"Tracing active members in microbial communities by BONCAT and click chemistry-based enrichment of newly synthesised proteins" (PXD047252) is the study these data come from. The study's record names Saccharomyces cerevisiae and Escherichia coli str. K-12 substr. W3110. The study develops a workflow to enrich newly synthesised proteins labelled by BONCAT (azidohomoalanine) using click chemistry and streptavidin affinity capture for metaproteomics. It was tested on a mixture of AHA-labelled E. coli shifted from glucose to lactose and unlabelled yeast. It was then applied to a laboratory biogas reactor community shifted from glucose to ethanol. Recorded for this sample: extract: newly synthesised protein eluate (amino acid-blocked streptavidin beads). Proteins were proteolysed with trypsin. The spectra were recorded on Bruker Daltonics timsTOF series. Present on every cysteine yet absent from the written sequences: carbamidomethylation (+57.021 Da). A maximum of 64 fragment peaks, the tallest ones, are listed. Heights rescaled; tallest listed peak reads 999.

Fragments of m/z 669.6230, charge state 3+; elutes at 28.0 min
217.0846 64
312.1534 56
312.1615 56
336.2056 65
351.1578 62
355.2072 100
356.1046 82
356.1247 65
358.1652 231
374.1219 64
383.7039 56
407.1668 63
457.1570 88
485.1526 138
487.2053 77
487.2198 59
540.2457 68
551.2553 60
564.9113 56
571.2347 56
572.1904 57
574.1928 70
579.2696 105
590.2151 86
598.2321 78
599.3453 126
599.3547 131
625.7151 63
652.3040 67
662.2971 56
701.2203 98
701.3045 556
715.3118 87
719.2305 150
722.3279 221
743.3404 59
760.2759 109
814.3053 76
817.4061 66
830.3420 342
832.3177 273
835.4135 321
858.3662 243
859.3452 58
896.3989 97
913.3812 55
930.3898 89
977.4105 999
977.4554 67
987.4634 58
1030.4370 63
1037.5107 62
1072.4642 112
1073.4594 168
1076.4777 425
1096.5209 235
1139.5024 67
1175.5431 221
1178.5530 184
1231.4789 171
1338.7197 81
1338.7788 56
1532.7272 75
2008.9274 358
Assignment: SEEEDEIVVFEGCEHAK, probability 0.99
Modified residues: only the fixed ones; Monoisotopic mass: 2005.8575 Da; Error: -5.1 ppm; Matched intensity: 44%; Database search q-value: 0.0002; Source protein: Fructose-1,6-bisphosphatase class 1 (fbp, Q8XCF0); Taxon: Escherichia coli; Observed mass: 2005.847 Da; Termini: one end was not made by the enzyme; Order not fixed by the main ion series: S1-E2, D5-E6, G12-E14, H15-K17
What each peak is: {"217.0846": "b2", "351.1578": "y6(2+)", "355.2072": "y3", "407.1668": "y7-NH3(2+)", "457.1570": "b4-H2O", "572.1904": "b5-H2O", "579.2696": "y10-H2O(2+)", "701.2203": "b6-H2O", "701.3045": "y6", "719.2305": "b6", "814.3053": "b7-H2O", "830.3420": "y7", "832.3177": "b7", "913.3812": "b8-H2O", "977.4105": "y8", "1030.4370": "b9", "1076.4777": "y9", "1175.5431": "y10", "1532.7272": "y13"}